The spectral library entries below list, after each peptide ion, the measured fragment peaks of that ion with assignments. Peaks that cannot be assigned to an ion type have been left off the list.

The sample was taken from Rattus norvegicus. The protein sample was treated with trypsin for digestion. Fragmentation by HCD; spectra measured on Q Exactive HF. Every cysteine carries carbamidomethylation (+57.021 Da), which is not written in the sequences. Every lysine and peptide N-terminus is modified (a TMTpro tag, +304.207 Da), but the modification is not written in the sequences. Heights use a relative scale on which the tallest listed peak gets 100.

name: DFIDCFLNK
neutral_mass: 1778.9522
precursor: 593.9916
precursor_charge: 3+
moz: [120.081, 201.123, 229.118, 233.165, 261.160, 276.065, 280.111, 305.214, 308.106, 420.241, 451.320, 539.315, 548.336, 565.363, 567.309, 652.398, 661.419, 678.446, 680.394, 795.421, 825.516, 927.456, 955.451]
int: [100, 1, 3, 6, 1, 4, 6, 22, 2, 34, 38, 9, 9, 38, 61, 8, 2, 9, 23, 32, 2, 8, 9]
label: ["immonium F", "int. ID-CO", "int. ID", "int. FI-CO", "int. FI", "int. DC", "int. CF-CO", "intact tag", "int. CF", "b1", "y1", "a2", "y2-NH3", "y2", "b2", "a3", "y3-NH3", "y3", "b3", "b4", "y4", "a5", "b5"]
Probability correct: 0.99

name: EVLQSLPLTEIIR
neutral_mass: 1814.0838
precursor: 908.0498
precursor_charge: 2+
moz: [158.093, 175.119, 271.177, 305.214, 401.287, 406.262, 434.257, 505.330, 533.325, 646.409, 774.468, 841.514, 843.488, 861.498, 954.595, 956.574, 974.584, 1041.633, 1169.689, 1282.771, 1381.837]
int: [12, 48, 9, 100, 17, 16, 55, 10, 30, 18, 13, 32, 17, 18, 10, 15, 12, 16, 14, 10, 13]
label: ["y1-NH3", "y1", "y2-NH3", "intact tag", "y3", "a1", "b1", "a2", "b2", "b3", "b4", "y7", "b5-H2O", "b5", "y8", "b6-H2O", "b6", "y9", "y10", "y11", "y12"]
Probability correct: 0.99

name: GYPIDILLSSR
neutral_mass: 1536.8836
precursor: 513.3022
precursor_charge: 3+
moz: [136.076, 147.077, 158.092, 173.129, 175.072, 175.119, 183.149, 199.181, 201.123, 211.144, 227.175, 229.118, 245.124, 262.151, 305.214, 314.208, 326.171, 331.172, 332.156, 334.241, 342.202, 349.183, 362.236, 444.256, 445.240, 455.286, 462.267, 497.304, 525.299, 557.340, 558.325, 575.351, 688.435, 707.441, 735.436, 785.450, 803.462, 850.463, 916.544, 963.546]
int: [7, 1, 8, 1, 3, 13, 9, 6, 13, 2, 5, 10, 6, 4, 3, 1, 13, 2, 7, 1, 8, 14, 32, 3, 3, 2, 30, 29, 100, 1, 1, 21, 12, 1, 2, 2, 19, 25, 1, 1]
label: ["immonium Y", "int. SS-CO", "y1-NH3", "int. LS-CO", "int. SS", "y1", "int. PI-CO", "int. IL-CO", "int. LS", "int. PI", "int. IL", "int. ID", "y2-NH3", "y2", "intact tag", "int. LLS", "int. PID", "y3-H2O", "y3-NH3", "a1", "int. IDI", "y3", "b1", "y4-H2O", "y4-NH3", "int. IDIL", "y4", "a2", "b2", "y5-H2O", "y5-NH3", "y5", "y6", "a4", "b4", "y7-H2O", "y7", "b5", "y8", "b6"]
Probability correct: 0.99

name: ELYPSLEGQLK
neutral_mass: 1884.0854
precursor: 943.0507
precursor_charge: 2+
moz: [136.076, 157.098, 158.093, 167.082, 185.092, 186.088, 243.135, 280.167, 298.177, 305.215, 315.131, 406.263, 427.219, 434.258, 451.320, 519.347, 547.342, 564.405, 612.299, 682.411, 692.467, 710.405, 749.485, 878.527, 894.492, 991.621, 1078.652, 1136.626, 1175.697]
int: [19, 3, 3, 5, 6, 4, 4, 3, 3, 36, 4, 19, 7, 100, 43, 16, 68, 20, 6, 28, 3, 47, 19, 6, 7, 3, 3, 4, 16]
label: ["immonium Y", "int. PS-CO", "int. GQ-CO", "int. PS-H2O", "int. PS", "int. GQ", "int. LE", "int. PSL-H2O", "int. PSL", "intact tag", "int. EGQ", "a1", "int. PSLE", "b1", "y1", "a2", "b2", "y2", "int. PSLEGQ", "a3", "y3", "b3", "y4", "y5", "b5", "y6", "y7", "b7", "y8"]
Probability correct: 0.99